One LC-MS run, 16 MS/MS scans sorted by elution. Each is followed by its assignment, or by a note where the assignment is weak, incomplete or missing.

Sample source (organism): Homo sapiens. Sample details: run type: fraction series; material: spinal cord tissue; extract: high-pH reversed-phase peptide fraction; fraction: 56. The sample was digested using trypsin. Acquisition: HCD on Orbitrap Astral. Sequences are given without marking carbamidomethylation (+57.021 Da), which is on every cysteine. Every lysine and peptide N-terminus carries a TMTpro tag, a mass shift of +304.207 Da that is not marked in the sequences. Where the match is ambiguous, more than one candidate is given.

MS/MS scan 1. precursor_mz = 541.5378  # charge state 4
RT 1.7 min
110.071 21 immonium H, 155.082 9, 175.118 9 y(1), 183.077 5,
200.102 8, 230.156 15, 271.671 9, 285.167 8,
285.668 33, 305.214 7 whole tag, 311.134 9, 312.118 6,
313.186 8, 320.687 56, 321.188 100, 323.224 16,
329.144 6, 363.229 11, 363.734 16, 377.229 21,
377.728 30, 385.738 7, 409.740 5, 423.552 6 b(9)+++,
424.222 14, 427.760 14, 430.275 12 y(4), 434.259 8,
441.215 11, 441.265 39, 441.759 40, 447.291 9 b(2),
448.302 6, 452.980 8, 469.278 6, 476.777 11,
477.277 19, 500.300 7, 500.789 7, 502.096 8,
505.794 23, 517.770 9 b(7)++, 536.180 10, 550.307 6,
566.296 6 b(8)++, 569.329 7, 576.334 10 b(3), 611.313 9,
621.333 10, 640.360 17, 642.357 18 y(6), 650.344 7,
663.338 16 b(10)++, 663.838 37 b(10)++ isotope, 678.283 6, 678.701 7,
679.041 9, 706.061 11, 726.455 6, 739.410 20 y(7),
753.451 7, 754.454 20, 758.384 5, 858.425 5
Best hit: AAEACARPHGPPPDLAAR picked at isotope +2, probability 90%
Modifications: only the fixed ones
Chemical formula: C86[13C]7H150N28[15N]2O27S
Share of listed intensity explained: 19%
Backbone bonds with an ion: 10 of 17
From protein: UDP-N-acetylhexosamine pyrophosphorylase-like protein 1 (UAP1L1, Q3KQV9)
Position in protein: 53-70
Protein's organism: Homo sapiens

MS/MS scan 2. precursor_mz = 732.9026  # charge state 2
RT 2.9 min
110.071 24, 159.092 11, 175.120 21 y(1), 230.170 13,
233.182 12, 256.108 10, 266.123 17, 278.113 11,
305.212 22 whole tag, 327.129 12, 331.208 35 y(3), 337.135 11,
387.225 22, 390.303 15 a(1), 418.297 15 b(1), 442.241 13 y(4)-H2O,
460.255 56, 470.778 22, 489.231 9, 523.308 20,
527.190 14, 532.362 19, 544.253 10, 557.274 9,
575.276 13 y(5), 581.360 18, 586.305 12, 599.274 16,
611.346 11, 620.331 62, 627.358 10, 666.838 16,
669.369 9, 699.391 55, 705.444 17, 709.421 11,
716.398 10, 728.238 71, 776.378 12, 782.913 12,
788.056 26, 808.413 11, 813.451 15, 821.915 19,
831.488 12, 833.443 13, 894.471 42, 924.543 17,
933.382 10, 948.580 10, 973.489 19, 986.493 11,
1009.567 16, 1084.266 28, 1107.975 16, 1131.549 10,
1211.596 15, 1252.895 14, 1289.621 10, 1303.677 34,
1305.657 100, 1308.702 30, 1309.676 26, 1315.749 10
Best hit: LSGTQVDEGVR, probability 75%

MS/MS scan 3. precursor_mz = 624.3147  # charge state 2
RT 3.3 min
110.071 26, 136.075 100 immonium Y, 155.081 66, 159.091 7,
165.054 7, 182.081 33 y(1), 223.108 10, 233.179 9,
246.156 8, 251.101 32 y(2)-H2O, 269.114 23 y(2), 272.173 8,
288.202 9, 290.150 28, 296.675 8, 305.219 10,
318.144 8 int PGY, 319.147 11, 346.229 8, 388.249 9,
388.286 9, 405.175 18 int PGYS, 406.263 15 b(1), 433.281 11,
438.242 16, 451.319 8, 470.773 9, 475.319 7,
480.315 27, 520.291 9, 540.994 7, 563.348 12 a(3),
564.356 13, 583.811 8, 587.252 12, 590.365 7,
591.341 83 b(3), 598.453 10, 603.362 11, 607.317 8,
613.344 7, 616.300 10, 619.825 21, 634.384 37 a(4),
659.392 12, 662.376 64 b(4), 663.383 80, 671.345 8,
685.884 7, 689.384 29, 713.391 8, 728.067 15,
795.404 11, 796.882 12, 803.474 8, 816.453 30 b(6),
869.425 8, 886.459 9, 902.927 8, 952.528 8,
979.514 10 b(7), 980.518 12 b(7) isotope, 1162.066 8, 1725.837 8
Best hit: TGQAPGYSY, probability 99%
Modifications: only the fixed ones
Chemical formula: C50[13C]7H83N11[15N]2O18
Share of listed intensity explained: 42%
Backbone bonds with an ion: 6 of 8
From protein: Cytochrome c (CYCS, P99999)
Position in protein: 41-49
Protein's organism: Homo sapiens
Cleavage: one end was not made by the enzyme

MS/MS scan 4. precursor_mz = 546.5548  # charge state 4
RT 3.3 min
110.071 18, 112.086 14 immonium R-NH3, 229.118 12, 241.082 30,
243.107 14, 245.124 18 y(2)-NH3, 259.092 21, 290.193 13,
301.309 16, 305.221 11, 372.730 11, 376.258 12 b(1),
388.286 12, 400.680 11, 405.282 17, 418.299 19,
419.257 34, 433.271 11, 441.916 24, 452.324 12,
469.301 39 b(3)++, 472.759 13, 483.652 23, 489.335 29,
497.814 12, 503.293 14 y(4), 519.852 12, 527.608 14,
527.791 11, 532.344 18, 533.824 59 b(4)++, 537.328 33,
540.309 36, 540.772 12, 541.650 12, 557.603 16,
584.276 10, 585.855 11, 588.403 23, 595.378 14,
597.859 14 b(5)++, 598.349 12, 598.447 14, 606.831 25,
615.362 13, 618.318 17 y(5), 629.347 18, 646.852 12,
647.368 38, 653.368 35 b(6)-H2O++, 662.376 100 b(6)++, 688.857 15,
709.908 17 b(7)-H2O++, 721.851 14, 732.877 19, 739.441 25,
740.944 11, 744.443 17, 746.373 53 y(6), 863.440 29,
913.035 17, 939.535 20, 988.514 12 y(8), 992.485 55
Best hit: AKEEQELQDIQSR picked at isotope +1, probability 99%
Modifications: only the fixed ones
Chemical formula: C80[13C]14H158N22[15N]4O32
Share of listed intensity explained: 30%
Backbone bonds with an ion: 8 of 12
From protein: Isoform 4 of Neuronal membrane glycoprotein M6-b (GPM6B, Q13491-4)
Position in protein: 307-319
Protein's organism: Homo sapiens

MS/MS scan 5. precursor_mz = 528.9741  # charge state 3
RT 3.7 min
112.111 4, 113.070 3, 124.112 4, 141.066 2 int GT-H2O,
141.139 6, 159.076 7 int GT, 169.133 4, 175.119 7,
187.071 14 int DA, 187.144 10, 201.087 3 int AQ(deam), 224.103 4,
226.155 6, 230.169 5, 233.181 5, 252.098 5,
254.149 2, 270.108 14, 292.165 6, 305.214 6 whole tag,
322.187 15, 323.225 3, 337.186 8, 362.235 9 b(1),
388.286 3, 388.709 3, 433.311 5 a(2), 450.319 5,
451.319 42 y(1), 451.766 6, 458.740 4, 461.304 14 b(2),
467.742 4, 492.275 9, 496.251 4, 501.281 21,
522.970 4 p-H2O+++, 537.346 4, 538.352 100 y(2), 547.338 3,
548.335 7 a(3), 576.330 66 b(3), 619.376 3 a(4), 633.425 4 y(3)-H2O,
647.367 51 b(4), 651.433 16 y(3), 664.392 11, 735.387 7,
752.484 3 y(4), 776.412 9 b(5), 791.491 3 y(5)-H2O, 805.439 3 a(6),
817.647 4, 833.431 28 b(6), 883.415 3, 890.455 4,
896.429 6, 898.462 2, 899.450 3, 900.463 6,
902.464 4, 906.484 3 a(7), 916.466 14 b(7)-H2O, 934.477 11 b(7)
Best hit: GVDAQ(deam)GTLSK, probability 99%
Modifications: deamidation on Q5
Chemical formula: C56[13C]14H119N13[15N]4O23
Share of listed intensity explained: 65%
Backbone bonds with an ion: 9 of 9
From protein: Myelin basic protein (MBP, P02686)
Position in protein: 277-286
Protein's organism: Homo sapiens

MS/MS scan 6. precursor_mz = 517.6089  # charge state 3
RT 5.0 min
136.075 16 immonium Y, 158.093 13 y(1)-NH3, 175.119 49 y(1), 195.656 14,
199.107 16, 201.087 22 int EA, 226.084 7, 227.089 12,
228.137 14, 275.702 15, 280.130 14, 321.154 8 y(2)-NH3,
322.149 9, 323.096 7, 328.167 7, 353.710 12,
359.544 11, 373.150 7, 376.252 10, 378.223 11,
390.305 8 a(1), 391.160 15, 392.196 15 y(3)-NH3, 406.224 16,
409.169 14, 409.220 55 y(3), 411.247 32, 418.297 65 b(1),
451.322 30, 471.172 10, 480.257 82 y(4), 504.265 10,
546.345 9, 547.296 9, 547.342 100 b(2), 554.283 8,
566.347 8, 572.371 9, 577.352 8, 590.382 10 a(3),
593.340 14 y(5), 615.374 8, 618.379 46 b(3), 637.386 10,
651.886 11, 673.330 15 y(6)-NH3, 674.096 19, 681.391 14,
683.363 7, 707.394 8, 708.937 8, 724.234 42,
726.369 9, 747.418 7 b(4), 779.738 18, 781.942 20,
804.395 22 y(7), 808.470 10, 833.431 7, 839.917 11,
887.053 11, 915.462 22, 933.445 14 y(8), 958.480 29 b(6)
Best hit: LEAENN(-nh3)LAAYR, probability 50% / LEAEN(-nh3)NLAAYR, probability 25%

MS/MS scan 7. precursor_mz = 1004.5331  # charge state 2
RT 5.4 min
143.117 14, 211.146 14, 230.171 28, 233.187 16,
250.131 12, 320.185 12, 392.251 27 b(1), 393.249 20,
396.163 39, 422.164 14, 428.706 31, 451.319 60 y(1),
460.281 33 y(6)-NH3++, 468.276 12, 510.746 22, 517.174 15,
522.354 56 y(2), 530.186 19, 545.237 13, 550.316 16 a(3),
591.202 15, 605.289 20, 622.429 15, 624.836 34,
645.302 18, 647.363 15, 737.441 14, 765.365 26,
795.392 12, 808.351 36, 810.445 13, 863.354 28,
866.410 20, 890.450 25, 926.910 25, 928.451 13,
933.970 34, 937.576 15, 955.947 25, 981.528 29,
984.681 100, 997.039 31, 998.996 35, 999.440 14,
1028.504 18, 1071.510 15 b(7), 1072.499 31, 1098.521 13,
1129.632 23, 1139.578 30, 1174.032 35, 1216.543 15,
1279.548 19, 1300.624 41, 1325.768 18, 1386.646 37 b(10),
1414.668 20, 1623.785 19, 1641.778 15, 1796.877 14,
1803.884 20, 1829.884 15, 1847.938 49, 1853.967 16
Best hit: SGEESYNLDSVAK picked at isotope +1, probability 35%

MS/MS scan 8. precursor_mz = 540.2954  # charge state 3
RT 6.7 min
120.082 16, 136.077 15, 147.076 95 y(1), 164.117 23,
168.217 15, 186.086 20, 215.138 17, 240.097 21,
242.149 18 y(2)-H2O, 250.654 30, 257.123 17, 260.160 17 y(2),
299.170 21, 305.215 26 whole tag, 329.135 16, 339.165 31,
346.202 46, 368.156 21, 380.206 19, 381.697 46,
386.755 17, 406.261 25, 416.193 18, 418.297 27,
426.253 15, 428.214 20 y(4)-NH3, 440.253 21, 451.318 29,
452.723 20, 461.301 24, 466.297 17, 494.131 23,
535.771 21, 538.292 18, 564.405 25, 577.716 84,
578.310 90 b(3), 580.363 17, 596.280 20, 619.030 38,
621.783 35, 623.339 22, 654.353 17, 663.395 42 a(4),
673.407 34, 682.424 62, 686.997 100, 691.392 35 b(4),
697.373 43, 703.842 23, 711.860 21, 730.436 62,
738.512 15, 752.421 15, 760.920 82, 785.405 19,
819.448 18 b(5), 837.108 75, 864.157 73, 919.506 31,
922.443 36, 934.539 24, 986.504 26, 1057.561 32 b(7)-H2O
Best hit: DSAIQQQVANLQ, probability 80%

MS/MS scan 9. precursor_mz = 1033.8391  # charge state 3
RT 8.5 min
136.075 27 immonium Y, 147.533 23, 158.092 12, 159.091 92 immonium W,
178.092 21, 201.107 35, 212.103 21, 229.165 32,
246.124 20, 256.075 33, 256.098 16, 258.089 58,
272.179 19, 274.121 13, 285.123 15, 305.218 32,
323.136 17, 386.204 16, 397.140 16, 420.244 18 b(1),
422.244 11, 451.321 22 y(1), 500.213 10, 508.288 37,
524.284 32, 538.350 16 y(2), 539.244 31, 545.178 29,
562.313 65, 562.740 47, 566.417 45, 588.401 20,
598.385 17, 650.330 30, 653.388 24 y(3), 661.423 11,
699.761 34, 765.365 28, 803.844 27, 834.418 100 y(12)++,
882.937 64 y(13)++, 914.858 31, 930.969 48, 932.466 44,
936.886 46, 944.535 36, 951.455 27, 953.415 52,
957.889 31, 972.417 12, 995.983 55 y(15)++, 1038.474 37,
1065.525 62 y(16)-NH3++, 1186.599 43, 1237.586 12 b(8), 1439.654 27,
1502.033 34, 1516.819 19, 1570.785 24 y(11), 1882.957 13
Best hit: DSSGN(deam)WREPPPPYPCIETGDSK picked at isotope +1, probability 35% / DSSGNWREPPPPYPCIETGDSK picked at isotope +2, probability 25%

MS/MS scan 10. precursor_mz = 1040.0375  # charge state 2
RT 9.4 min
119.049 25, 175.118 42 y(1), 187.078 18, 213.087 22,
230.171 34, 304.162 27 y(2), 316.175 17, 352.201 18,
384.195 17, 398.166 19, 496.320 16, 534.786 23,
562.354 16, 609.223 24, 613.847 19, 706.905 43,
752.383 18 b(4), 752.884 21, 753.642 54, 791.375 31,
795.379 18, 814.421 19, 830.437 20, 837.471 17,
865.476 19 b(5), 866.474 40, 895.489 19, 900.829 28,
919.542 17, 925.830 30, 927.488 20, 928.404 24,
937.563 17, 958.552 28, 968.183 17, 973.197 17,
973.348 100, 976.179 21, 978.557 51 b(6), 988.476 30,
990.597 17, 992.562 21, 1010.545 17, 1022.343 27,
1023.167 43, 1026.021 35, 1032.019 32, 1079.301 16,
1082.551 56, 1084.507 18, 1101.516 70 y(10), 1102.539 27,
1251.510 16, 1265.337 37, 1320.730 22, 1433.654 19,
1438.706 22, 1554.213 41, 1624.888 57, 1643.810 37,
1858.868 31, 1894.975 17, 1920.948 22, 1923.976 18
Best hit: DNFALIPEGTNGIEER, probability 80%

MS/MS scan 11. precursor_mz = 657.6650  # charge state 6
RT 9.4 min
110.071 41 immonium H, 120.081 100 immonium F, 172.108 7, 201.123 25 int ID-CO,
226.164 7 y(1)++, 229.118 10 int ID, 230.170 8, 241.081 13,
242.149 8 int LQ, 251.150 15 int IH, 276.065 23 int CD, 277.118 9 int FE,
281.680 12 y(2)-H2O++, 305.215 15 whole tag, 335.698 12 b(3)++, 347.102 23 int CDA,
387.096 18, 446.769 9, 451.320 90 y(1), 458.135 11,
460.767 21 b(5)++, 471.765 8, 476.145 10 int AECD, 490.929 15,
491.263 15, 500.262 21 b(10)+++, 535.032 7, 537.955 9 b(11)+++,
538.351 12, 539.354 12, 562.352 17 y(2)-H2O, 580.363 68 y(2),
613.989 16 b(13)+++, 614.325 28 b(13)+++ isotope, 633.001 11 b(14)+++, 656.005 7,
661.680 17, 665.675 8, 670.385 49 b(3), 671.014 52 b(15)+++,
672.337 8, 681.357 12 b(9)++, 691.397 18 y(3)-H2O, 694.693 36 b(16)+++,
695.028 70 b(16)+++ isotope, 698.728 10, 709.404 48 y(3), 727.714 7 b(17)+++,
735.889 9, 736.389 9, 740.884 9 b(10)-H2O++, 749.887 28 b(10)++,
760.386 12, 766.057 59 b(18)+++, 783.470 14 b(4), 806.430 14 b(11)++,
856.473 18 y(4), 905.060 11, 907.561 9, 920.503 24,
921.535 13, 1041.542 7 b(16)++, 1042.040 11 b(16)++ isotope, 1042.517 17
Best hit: HIDIHPENTHILDGNAVDLQAECDAFEEK picked at isotope +2, probability 98%
Modifications: only the fixed ones
Chemical formula: C158[13C]14H266N42[15N]4O57S
Share of listed intensity explained: 78%
Backbone bonds with an ion: 16 of 28
From protein: Glucosamine-6-phosphate deaminase 1 (GNPDA1, P46926)
Position in protein: 96-124
Protein's organism: Homo sapiens

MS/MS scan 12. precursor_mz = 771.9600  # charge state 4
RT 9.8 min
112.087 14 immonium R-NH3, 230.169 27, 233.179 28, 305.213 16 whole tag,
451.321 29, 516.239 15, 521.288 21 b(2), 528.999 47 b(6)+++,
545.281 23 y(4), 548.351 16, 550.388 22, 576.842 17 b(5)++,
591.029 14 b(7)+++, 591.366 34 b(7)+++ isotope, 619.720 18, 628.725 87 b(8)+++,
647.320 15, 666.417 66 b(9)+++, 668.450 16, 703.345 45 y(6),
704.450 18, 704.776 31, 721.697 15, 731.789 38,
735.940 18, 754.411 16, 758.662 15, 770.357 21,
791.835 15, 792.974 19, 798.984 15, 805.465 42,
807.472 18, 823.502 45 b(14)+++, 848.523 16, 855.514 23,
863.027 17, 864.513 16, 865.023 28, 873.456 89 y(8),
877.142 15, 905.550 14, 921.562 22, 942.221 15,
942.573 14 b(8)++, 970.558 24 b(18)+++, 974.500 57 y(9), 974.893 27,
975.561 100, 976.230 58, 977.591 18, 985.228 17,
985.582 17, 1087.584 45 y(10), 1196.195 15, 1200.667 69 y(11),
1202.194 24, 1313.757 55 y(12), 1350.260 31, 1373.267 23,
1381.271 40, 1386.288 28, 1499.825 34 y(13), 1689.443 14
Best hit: TDAKQKWLLLTGISAQQNR picked at isotope +1, probability 99%
Modifications: only the fixed ones
Chemical formula: C119[13C]21H234N32[15N]6O38
Share of listed intensity explained: 44%
Backbone bonds with an ion: 12 of 18
From protein: Clathrin heavy chain 1 (CLTC, Q00610)
Position in protein: 158-176
Protein's organism: Homo sapiens

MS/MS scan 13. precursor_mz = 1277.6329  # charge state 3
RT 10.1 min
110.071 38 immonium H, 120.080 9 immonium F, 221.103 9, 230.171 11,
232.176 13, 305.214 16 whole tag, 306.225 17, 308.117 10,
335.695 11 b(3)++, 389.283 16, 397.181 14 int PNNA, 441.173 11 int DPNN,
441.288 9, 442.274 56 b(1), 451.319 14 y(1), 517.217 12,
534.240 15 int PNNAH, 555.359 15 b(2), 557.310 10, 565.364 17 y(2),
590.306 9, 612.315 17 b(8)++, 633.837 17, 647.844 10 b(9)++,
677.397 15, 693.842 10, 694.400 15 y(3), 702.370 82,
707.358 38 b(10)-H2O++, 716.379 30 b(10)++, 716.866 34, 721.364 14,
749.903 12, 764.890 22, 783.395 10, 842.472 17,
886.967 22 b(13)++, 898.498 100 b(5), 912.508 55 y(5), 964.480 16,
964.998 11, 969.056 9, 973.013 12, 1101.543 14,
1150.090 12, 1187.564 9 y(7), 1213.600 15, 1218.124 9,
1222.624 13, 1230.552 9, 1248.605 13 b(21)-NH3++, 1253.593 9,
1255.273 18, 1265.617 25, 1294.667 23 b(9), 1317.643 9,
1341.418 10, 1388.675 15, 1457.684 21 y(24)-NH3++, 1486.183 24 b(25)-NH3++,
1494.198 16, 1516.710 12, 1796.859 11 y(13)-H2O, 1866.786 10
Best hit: HIDIDPNNAHILDGNAADLQAECDAFENK picked at isotope +2, probability 80% / HIDIDPNNAHILDGN(deam)AADLQAECDAFENK picked at isotope +1, probability 5%
From protein: Glucosamine-6-phosphate deaminase 2 (GNPDA2, Q8TDQ7)
Position in protein: 96-124
Protein's organism: Homo sapiens

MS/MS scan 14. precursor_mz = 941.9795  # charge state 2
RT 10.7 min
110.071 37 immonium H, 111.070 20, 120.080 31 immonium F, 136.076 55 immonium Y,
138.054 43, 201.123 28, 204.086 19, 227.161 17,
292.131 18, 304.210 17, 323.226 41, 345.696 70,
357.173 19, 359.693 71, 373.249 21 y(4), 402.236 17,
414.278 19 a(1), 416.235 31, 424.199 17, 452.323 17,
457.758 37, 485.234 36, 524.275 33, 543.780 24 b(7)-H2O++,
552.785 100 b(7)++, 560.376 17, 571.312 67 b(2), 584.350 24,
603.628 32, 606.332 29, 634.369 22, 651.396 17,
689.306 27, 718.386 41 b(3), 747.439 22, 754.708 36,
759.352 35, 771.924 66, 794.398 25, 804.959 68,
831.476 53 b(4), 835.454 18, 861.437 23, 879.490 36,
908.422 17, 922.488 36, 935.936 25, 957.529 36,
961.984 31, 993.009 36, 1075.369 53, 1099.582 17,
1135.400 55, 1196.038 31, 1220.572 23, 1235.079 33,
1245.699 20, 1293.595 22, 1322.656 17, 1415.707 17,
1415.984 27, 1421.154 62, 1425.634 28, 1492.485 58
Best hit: HEFLTDGYQDLGAI, probability 55%

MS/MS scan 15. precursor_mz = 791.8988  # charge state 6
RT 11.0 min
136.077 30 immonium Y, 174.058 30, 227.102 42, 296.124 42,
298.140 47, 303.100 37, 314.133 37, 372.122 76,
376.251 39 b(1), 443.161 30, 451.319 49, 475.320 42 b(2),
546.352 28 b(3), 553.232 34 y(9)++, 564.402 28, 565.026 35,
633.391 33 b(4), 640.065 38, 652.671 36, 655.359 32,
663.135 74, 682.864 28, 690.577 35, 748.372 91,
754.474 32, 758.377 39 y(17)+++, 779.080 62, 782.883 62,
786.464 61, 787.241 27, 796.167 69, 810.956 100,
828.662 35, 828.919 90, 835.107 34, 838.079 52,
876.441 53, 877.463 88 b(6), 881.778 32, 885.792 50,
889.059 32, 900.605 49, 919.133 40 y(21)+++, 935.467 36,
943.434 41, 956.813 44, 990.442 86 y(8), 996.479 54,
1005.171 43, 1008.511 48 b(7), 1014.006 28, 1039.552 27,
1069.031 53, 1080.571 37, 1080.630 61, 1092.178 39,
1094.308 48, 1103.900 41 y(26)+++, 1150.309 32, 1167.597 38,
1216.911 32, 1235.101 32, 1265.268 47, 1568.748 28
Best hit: AVASEDMPESLPEAEQLLQQHAGIKDEIDGHQDSYQR picked at isotope +3, probability 90%
Modifications: only the fixed ones
Chemical formula: C190[13C]14H322N52[15N]4O71S
Share of listed intensity explained: 19%
Backbone bonds with an ion: 11 of 36
From protein: Spectrin beta chain, erythrocytic (SPTB, P11277)
Position in protein: 1083-1119
Protein's organism: Homo sapiens

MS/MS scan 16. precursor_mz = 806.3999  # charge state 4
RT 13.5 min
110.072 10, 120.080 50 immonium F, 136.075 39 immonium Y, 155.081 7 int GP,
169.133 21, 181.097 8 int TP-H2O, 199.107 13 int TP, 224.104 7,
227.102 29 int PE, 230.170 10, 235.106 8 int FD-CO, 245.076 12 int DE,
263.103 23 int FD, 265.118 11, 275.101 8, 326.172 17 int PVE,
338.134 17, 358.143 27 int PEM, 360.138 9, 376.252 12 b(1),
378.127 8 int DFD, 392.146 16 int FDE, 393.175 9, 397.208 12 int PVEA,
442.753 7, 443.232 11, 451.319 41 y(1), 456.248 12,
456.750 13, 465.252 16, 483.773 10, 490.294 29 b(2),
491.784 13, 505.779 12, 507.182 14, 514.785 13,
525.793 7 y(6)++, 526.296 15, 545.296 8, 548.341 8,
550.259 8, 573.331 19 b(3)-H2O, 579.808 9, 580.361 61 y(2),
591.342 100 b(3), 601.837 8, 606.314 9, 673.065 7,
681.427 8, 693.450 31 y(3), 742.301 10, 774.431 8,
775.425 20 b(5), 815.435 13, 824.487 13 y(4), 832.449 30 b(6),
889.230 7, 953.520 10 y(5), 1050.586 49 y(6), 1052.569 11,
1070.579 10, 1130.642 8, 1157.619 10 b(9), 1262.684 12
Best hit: ANTPSGPVEAFDFDEYQPEMLEK, probability 99%
Modifications: only the fixed ones
Chemical formula: C132[13C]14H218N28[15N]4O47S
Share of listed intensity explained: 65%
Backbone bonds with an ion: 12 of 22
From protein: Collagen alpha-3(VI) chain (COL6A3, P12111)
Position in protein: 1891-1913
Protein's organism: Homo sapiens
Cleavage: one end was not made by the enzyme